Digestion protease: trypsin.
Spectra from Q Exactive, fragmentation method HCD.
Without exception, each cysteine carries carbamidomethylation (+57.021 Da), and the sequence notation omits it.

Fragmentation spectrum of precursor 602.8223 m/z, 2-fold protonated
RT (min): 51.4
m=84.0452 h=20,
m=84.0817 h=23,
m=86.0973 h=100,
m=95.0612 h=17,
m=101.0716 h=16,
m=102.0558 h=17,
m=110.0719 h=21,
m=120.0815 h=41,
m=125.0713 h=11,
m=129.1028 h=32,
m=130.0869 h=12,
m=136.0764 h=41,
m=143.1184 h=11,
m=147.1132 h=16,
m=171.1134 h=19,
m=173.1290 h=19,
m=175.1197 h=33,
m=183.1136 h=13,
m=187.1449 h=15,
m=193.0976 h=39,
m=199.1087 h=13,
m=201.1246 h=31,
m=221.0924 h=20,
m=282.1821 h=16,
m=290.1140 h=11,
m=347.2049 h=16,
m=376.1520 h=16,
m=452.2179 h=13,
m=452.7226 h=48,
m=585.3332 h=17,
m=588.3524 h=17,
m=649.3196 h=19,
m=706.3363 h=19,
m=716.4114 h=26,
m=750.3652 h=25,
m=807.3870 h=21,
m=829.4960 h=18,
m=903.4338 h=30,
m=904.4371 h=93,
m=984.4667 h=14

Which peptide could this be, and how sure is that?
{"LDM[+15.9949]LQQIATR": "near certain"}

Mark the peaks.
84.0452,Imm-Q-NH3
86.0973,Imm-L/I
101.0716,Imm-Q
175.1197,y1
201.1246,a2
347.2049,y3
376.1520,b3
588.3524,y5
716.4114,y6
829.4960,y7

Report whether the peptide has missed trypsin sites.
It has none.

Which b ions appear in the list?
b3.